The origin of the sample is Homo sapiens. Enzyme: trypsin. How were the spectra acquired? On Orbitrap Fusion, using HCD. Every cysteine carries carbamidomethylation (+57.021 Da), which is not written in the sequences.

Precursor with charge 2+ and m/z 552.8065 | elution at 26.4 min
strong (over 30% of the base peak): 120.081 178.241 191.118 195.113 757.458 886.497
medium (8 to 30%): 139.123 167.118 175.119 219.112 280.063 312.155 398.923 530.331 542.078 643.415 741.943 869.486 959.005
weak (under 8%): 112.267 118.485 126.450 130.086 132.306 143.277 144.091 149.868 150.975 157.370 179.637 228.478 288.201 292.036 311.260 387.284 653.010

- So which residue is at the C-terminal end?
  Residue: arginine (R).

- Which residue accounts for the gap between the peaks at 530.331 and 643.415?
  Gap of 113.084 observed, consistent with residue mass 113.084 for leucine or isoleucine (L/I).

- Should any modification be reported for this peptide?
  Modifications to report: none.

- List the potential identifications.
    AFENLEIIR [99%]

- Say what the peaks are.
  175.12 y1+ +R | 288.20 y2+ +I | 530.33 y4+ +EI | 643.42 y5+ +L | 757.46 y6+ +N | 886.50 y7+ +E | 219.11 b2+ +AF | 191.12 a2+ | 120.08 imm(F)

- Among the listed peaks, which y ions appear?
  y1, y2, y4, y5, y6 and y7.